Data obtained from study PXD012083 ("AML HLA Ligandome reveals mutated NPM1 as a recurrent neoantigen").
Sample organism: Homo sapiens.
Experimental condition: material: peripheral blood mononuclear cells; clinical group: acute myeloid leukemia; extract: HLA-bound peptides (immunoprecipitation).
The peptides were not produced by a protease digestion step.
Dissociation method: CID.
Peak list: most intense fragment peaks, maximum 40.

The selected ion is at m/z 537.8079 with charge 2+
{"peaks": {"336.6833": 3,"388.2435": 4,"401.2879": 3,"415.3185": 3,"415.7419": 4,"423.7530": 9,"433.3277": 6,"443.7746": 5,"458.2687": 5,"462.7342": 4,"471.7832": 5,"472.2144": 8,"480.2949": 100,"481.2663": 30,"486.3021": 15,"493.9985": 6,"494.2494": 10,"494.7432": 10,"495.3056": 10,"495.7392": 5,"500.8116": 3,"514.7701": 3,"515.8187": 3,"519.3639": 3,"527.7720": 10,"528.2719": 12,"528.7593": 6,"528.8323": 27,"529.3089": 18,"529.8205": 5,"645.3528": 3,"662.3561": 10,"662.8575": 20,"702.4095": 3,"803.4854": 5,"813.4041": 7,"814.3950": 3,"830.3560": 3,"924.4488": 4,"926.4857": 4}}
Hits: {"DRMLRSALL": "90%"}
Mods: none
Calculated mass: 1073.6015 Da
Cleavages seen: 3 of 8
Source protein: Endoplasmic reticulum aminopeptidase 2 (ERAP2, Q6P179)
Location: 747-755
Taxon: Homo sapiens
Residues the ladder does not order: M3-R5, S6-L9
Peak identities: b5++ (336.6833); y8-NH3++ (471.7832); y8++ (480.2949); y7+ (803.4854); b7-NH3+ (813.4041); b8-NH3+ (926.4857)